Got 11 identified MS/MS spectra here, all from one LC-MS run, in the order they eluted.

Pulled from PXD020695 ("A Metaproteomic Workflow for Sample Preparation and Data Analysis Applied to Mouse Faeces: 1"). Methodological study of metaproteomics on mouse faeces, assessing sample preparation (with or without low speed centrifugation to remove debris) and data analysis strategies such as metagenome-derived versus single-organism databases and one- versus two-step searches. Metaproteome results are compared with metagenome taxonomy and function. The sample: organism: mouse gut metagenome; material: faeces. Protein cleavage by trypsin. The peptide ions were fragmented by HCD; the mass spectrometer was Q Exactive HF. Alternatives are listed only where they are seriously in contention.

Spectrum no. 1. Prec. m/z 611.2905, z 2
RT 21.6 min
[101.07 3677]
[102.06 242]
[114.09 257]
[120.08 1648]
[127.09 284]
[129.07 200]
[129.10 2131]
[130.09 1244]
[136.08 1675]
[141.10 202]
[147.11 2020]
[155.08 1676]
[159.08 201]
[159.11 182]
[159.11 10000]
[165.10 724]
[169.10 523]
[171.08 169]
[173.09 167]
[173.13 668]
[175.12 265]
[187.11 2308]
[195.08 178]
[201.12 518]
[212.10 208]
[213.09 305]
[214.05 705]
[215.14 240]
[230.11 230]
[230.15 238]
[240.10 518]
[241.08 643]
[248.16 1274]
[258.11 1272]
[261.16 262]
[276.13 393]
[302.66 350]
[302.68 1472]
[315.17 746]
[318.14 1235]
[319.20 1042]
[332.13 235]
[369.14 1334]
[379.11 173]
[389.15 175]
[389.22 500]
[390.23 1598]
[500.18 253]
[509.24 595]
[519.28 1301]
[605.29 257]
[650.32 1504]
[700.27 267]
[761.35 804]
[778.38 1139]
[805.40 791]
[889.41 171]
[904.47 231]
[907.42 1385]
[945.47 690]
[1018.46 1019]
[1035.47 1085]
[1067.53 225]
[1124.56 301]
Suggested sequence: SVQEQMEAATK (90%)
Chemical formula: C49H84N14O20S | Calculated monoisotopic mass: 1220.5707 Da | Bond coverage: 9 of 10 | Order not fixed by the main ion series: S1-V2
Interpreted peaks: a2 at 159.11; Q immonium at 101.07; b2 at 187.11; y1-H2O at 129.10; y1 at 147.11; int AT-H2O at 155.08; y4 at 390.23; y6 at 650.32; y8 at 907.42; y5 at 519.28; y2 at 248.16; int QE at 258.11; y1-NH3 at 130.09; y7 at 778.38; y9 at 1035.47; y3 at 319.20; y9-NH3 at 1018.46; y7-NH3 at 761.35; b3 at 315.17; y9-H2O(2+) at 509.24; b2-H2O at 169.10; int QE-H2O at 240.10; E immonium at 102.06; y2-H2O at 230.15; int MEA at 332.13; int QE-CO at 230.11; int EQM at 389.15; y8-H2O at 889.41; int AT at 173.09

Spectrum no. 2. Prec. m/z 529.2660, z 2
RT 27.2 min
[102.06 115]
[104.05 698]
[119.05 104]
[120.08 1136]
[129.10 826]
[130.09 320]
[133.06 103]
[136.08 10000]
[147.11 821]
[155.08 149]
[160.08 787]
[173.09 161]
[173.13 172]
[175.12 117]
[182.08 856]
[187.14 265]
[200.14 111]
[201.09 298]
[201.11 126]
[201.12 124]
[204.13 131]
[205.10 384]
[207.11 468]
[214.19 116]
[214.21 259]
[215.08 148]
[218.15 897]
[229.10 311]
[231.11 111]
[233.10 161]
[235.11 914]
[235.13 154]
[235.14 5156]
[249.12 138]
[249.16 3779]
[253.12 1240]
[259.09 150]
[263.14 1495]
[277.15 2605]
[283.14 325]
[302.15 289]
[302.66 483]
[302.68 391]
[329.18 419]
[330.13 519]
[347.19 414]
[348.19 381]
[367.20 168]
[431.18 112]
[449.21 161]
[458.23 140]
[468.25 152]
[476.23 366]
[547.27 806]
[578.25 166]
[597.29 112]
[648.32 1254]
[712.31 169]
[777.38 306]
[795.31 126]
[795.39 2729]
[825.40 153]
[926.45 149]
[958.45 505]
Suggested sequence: VYFTAEEAK (99%)
Chemical formula: C49H72N10O16 | Calculated monoisotopic mass: 1056.5128 Da | Bond coverage: 8 of 8 | Order not fixed by the main ion series: none
Interpreted peaks: Y immonium at 136.08; a2 at 235.14; y7 at 795.39; b2 at 263.14; y6 at 648.32; F immonium at 120.08; y2 at 218.15; y1-H2O at 129.10; y1 at 147.11; y5 at 547.27; int AEE at 330.13; y8 at 958.45; y3-H2O at 329.18; y3 at 347.19; y4 at 476.23; y1-NH3 at 130.09; y7-H2O at 777.38; int AE at 201.09; int TA at 173.09; int FTAE at 449.21; int EE at 259.09; int TA-H2O at 155.08; y4-H2O at 458.23; int FT at 249.12; y2-NH3 at 201.12; E immonium at 102.06; int TAEE at 431.18; y2-H2O at 200.14; int FT-H2O at 231.11

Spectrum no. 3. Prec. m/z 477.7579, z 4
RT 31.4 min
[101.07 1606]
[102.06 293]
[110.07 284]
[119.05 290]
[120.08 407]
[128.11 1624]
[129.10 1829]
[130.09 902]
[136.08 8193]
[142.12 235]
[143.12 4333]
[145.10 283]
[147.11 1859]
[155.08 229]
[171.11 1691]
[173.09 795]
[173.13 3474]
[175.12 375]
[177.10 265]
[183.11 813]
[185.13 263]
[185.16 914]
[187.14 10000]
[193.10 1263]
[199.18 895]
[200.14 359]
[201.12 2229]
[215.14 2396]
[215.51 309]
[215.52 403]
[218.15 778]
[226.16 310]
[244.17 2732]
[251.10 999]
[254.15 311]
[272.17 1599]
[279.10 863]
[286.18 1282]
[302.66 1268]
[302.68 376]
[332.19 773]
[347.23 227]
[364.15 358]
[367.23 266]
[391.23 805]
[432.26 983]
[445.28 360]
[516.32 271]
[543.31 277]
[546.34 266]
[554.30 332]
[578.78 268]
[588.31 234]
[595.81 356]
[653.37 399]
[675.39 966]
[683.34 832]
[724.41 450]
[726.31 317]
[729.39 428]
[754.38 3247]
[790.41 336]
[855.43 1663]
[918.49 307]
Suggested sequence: TIAVIGYGSQGHAHALNAK (99%)
Chemical formula: C84H134N26O25 | Calculated monoisotopic mass: 1907.0013 Da | Bond coverage: 11 of 18 | Order not fixed by the main ion series: T1-I2, V4-Y7, G8-Q10, G11-H12
Interpreted peaks: a2 at 187.14; Y immonium at 136.08; int AV-CO at 143.12; b2 at 215.14; y2-NH3 at 201.12; y1 at 147.11; y1-H2O at 129.10; int AV at 171.11; Q immonium at 101.07; b3 at 286.18; y1-NH3 at 130.09; y2 at 218.15; y3 at 332.19; y7 at 724.41; y6 at 653.37; y4 at 445.28; y2-H2O at 200.14; y12(2+) at 595.81; y9 at 918.49; H immonium at 110.07; y5 at 516.32; b4-H2O at 367.23; int IA at 185.13

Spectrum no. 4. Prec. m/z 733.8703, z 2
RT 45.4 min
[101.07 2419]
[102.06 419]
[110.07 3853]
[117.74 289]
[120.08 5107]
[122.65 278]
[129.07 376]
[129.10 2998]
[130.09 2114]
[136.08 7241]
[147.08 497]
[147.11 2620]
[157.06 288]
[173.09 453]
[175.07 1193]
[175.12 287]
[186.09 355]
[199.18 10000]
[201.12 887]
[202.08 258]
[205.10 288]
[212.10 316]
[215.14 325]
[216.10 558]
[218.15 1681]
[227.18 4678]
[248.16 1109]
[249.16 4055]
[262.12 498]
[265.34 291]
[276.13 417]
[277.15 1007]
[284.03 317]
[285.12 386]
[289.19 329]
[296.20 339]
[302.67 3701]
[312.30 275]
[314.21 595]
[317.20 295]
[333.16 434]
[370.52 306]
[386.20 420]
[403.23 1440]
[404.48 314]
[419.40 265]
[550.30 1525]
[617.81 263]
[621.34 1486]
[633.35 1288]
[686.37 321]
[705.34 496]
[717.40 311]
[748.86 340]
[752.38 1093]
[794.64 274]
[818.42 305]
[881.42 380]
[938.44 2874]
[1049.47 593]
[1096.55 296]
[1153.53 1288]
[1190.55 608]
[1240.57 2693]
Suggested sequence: ILSSQGEMAFNAAK (99%)
Chemical formula: C63H103N17O21S | Calculated monoisotopic mass: 1465.7235 Da | Bond coverage: 11 of 13 | Order not fixed by the main ion series: S4-Q5
Interpreted peaks: a2 at 199.18; F immonium at 120.08; b2 at 227.18; y1-H2O at 129.10; y9 at 938.44; y12 at 1240.57; y1 at 147.11; Q immonium at 101.07; y1-NH3 at 130.09; y2 at 218.15; y5 at 550.30; y6 at 621.34; y4 at 403.23; y11 at 1153.53; int SS at 175.07; y7 at 752.38; y2-NH3 at 201.12; b3 at 314.21; y10-NH3 at 1049.47; int SQ at 216.10; int FN at 262.12; int SS-CO at 147.08; int AFN at 333.16; y4-NH3 at 386.20; E immonium at 102.06; y8 at 881.42; int QG at 186.09; b3-H2O at 296.20; y3 at 289.19; int SS-H2O at 157.06

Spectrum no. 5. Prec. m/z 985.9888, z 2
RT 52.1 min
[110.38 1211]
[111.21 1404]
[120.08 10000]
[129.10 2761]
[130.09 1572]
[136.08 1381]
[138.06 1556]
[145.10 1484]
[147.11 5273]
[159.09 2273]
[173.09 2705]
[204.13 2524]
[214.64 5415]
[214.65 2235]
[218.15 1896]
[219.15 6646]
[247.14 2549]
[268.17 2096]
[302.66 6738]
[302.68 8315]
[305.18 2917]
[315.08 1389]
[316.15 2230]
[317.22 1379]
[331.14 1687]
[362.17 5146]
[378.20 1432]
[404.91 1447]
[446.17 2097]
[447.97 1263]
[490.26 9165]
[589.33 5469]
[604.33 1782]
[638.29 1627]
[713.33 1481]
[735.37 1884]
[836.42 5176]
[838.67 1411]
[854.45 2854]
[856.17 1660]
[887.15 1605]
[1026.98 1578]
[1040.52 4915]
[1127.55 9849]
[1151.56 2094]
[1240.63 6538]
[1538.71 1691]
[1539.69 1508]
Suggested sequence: ATIDSGWLSADHQVGQTGK (99%)
Chemical formula: C84H131N25O30 | Calculated monoisotopic mass: 1969.9494 Da | Bond coverage: 10 of 18 | Order not fixed by the main ion series: A1-T2, I3-W7, A10-D11, H12-Q13, G15-Q16
Interpreted peaks: y11 at 1127.55; y5 at 490.26; y12 at 1240.63; y6 at 589.33; y1 at 147.11; y10 at 1040.52; y3 at 305.18; y8 at 854.45; y1-H2O at 129.10; b2 at 173.09; y2 at 204.13; W immonium at 159.09; int IDS at 316.15; int DSGW at 446.17; b3-H2O at 268.17; int SGW at 331.14; y1-NH3 at 130.09; a2 at 145.10; b7-H2O at 713.33

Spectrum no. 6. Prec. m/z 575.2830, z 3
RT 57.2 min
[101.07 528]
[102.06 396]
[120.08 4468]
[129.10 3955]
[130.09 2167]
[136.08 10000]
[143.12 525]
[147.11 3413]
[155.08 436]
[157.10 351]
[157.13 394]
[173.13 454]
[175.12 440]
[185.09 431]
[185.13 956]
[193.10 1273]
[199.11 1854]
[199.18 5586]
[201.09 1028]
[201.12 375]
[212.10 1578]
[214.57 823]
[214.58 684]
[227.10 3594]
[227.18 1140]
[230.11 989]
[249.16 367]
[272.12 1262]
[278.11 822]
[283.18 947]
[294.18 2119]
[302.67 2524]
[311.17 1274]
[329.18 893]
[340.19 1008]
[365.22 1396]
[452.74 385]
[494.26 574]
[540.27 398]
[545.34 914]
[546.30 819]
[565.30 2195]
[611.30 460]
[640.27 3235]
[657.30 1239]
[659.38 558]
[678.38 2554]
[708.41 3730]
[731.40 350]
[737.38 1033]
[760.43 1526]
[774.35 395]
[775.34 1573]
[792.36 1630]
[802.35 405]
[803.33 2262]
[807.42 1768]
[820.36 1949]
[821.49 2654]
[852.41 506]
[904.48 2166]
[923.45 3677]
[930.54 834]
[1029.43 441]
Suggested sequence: QADREGYPEIAEAFK (99%)
Chemical formula: C76H114N20O26 | Calculated monoisotopic mass: 1722.8213 Da | Bond coverage: 9 of 14 | Order not fixed by the main ion series: Q1-G6
Interpreted peaks: Y immonium at 136.08; F immonium at 120.08; y1-H2O at 129.10; int PE at 227.10; y1 at 147.11; b6-NH3 at 640.27; y6 at 678.38; b7-NH3 at 803.33; y5 at 565.30; y1-NH3 at 130.09; y8 at 904.48; y2 at 294.18; b7 at 820.36; int PE-CO at 199.11; y7 at 807.42; a7 at 792.36; y3 at 365.22; int AEA at 272.12; b6 at 657.30; int AE at 201.09; int PEI at 340.19; int IA at 185.13; y4 at 494.26; a1 at 101.07; int PEIAEA at 611.30; b9-NH3 at 1029.43; b7-H2O at 802.35; int PEIAE at 540.27; E immonium at 102.06; int IA-CO at 157.13; y8(2+) at 452.74

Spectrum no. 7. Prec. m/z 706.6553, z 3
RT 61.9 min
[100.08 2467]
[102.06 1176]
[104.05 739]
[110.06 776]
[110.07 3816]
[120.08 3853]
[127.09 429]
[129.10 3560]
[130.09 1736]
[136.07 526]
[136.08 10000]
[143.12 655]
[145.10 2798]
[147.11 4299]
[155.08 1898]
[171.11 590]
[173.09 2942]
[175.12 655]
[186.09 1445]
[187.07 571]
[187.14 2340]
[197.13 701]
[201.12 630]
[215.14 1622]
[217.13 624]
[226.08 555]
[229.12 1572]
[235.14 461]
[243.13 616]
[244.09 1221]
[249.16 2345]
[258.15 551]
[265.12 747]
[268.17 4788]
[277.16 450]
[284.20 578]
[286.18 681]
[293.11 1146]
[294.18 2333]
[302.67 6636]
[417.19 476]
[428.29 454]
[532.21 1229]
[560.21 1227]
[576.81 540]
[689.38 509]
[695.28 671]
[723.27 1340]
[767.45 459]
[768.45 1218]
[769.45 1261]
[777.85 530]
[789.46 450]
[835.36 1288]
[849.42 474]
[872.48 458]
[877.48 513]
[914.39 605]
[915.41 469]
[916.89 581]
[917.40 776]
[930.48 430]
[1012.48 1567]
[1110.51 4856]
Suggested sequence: ATLYDGSYHPVDSSEMAFK (90%)
Chemical formula: C94H136N22O32S | Calculated monoisotopic mass: 2116.9412 Da | Bond coverage: 8 of 18 | Order not fixed by the main ion series: A1-T2, G6-H9, P10-V11, D12-A17
Interpreted peaks: Y immonium at 136.08; y10 at 1110.51; b3-H2O at 268.17; y1 at 147.11; F immonium at 120.08; H immonium at 110.07; y1-H2O at 129.10; b2 at 173.09; a2 at 145.10; int TL-CO at 187.14; y2 at 294.18; b2-H2O at 155.08; y1-NH3 at 130.09; int TL at 215.14; y15(2+) at 835.36; E immonium at 102.06; y16(2+)+i at 917.40; M immonium at 104.05; int PV at 197.13; b3 at 286.18; y8 at 914.39; y16(2+) at 916.89; y14(2+) at 777.85; y2-NH3 at 277.16

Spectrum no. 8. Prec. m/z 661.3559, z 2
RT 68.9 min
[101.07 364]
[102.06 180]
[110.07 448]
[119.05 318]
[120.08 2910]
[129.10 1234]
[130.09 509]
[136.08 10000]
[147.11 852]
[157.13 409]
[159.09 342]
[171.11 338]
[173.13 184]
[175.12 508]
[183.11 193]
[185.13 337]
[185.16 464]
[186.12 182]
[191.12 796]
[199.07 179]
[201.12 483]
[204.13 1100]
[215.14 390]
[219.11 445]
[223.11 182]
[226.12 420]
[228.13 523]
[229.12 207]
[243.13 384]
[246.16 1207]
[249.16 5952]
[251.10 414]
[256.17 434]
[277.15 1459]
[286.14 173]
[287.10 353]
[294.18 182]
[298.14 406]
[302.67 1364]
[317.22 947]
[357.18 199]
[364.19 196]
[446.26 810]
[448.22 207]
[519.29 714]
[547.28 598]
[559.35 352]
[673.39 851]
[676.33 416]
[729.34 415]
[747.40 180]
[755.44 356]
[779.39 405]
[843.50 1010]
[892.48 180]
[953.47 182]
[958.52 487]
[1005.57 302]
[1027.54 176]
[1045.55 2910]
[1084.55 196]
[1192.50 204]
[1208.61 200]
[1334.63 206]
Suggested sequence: LYSDGINLELGK (99%)
Chemical formula: C59H96N14O20 | Calculated monoisotopic mass: 1320.6925 Da | Bond coverage: 10 of 11 | Order not fixed by the main ion series: G5-I6
Interpreted peaks: Y immonium at 136.08; a2 at 249.16; y10 at 1045.55; b2 at 277.15; y1-H2O at 129.10; y2 at 204.13; y8 at 843.50; y3 at 317.22; y1 at 147.11; y6 at 673.39; y4 at 446.26; int IN at 228.13; y1-NH3 at 130.09; y9 at 958.52; int YS at 251.10; int LE-CO at 215.14; int LE at 243.13; y5 at 559.35; int GI at 171.11; y11 at 1208.61; int NLE at 357.18; b3 at 364.19; y2-H2O at 186.12; int YS-CO at 223.11; E immonium at 102.06; y10-H2O at 1027.54; int DGI at 286.14

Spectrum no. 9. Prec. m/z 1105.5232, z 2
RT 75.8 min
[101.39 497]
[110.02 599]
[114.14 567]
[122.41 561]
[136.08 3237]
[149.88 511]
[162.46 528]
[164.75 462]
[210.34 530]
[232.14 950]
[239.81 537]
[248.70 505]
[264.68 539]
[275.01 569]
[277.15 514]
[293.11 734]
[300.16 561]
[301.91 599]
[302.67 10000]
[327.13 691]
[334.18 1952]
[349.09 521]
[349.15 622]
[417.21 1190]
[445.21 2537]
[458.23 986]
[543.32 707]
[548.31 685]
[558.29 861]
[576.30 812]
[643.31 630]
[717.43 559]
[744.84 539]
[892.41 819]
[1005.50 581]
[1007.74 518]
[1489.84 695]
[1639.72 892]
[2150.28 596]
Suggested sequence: LSAEGLPMQDYIASNSTAEGR (90%)
Chemical formula: C92H148N26O35S | Calculated monoisotopic mass: 2209.0321 Da | Bond coverage: 5 of 20 | Order not fixed by the main ion series: L1-G5, P7-Y11, A13-E19, G20-R21
Interpreted peaks: Y immonium at 136.08; b5 at 458.23; y2 at 232.14; y15 at 1639.72; y9 at 892.41; y10 at 1005.50

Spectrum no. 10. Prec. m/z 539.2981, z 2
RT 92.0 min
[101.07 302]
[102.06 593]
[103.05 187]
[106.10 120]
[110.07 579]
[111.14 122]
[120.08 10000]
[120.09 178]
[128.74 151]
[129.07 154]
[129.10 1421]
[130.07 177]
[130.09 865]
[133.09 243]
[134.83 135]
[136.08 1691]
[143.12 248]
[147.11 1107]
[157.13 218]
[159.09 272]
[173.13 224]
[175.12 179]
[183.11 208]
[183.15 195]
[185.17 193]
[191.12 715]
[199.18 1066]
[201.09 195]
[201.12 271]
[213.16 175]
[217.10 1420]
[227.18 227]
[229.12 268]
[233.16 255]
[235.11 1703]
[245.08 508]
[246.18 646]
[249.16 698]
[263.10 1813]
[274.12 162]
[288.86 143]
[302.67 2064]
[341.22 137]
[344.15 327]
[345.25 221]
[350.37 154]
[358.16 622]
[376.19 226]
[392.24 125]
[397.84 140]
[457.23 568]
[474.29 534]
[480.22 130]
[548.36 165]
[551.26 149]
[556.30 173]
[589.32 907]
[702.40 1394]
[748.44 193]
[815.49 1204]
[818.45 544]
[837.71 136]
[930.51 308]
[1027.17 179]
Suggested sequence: FDILDEVVK (99%)
Chemical formula: C50H80N10O16 | Calculated monoisotopic mass: 1076.5754 Da | Bond coverage: 8 of 8 | Order not fixed by the main ion series: none
Interpreted peaks: F immonium at 120.08; b2 at 263.10; a2 at 235.11; y1-H2O at 129.10; y6 at 702.40; y7 at 815.49; y1 at 147.11; int IL-CO at 199.18; y5 at 589.32; y1-NH3 at 130.09; y2 at 246.18; int LDE at 358.16; E immonium at 102.06; int DILD at 457.23; y4 at 474.29; int DE at 245.08; int DEV at 344.15; y8 at 930.51; int DI-CO at 201.12; int DI at 229.12; int IL at 227.18; b3 at 376.19; y3 at 345.25

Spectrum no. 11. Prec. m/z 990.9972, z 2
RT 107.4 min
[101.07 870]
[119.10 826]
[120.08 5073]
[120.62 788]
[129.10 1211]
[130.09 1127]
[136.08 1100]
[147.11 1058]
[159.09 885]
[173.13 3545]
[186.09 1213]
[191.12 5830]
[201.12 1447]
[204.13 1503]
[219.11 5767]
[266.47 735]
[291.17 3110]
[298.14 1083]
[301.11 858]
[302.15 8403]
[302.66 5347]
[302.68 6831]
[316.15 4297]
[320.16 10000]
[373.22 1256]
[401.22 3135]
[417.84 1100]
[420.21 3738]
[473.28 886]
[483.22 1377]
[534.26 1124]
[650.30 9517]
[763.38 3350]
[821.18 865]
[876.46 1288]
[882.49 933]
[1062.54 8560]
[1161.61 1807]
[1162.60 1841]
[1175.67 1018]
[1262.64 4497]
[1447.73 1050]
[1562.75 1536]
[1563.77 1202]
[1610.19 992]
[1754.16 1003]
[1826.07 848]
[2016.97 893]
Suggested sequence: AFTVDGQTVADLITEESGK (99%)
Chemical formula: C85H137N21O33 | Calculated monoisotopic mass: 1979.9688 Da | Bond coverage: 14 of 18 | Order not fixed by the main ion series: A1-F2, G6-Q7, A10-D11, T14-E15
Interpreted peaks: b3 at 320.16; y6 at 650.30; y10 at 1062.54; b3-H2O at 302.15; a2 at 191.12; b2 at 219.11; F immonium at 120.08; y12 at 1262.64; int TVD at 316.15; y4 at 420.21; int TV-CO at 173.13; y7 at 763.38; b4-H2O at 401.22; y3 at 291.17; y11+i at 1162.60; y11 at 1161.61; y15 at 1562.75; y2 at 204.13; int TV at 201.12; y8 at 876.46; int GQ at 186.09; y1-H2O at 129.10; y1-NH3 at 130.09; b5 at 534.26; int TVD-H2O at 298.14; y1 at 147.11; y14 at 1447.73; Q immonium at 101.07; int DGQ at 301.11